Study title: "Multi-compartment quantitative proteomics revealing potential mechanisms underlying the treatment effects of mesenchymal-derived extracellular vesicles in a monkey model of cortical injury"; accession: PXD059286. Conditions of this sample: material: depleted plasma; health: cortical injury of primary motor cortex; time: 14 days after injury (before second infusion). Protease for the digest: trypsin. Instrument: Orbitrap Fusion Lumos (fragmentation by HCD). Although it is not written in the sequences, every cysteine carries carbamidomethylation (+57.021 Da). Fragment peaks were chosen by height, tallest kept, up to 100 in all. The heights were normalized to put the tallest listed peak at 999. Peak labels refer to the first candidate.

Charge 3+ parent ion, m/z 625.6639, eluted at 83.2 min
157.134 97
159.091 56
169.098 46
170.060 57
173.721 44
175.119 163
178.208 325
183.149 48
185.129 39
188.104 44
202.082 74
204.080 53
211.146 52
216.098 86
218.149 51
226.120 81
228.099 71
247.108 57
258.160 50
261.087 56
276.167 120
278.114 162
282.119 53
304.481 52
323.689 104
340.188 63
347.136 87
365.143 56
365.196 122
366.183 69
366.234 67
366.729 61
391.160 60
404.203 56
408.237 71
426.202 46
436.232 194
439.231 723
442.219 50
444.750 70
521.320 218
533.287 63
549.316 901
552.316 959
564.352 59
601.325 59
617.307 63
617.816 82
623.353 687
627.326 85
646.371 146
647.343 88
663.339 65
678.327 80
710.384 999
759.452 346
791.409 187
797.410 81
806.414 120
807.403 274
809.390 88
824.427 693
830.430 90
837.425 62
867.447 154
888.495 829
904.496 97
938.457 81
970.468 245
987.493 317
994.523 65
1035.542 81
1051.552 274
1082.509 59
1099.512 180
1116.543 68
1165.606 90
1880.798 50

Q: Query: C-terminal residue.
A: R, arginine.

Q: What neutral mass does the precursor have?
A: The neutral mass is 1873.970 Da, from (m/z − 1.00728) × 3.

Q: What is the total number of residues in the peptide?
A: It has 16 residues.

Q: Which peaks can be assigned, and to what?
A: 175.119: y1 +R; 276.167: y2 +T; 439.231: y3 +Y; 552.316: y4 +L; 623.353: y5 +A; 710.384: y6 +S; 824.427: y7 +N; 987.493: y8 +Y; 1116.543: y9 +E; 185.129: b2 +AL; 436.232: b4 +NH; 549.316: b5 +L; 646.371: b6 +P; 323.689: b6++; 759.452: b7 +L; 888.495: b8 +E; 444.750: b8++; 1051.552: b9 +Y; 1165.606: b10 +N; 258.160: y2-H2O; 806.414: y7-H2O; 807.403: y7-NH3; 404.203: y7-NH3++; 970.468: y8-NH3; 1099.512: y9-NH3; 837.425: y14-NH3++; 617.816: b11-H2O++; 791.409: b14-H2O++; 157.134: a2; 408.237: a4; 521.320: a5; 183.149: internal-LP-CO; 202.082: internal-NS; 211.146: internal-LP; 278.114: internal-YN; 340.188: internal-PLE; 365.196: internal-LNH

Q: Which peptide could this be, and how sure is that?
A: ALNHLPLEYNSALYTR, high, 99%

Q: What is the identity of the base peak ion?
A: That's y6 at m/z 710.384, in other words the last 6 residues (SALYTR), charge 1+.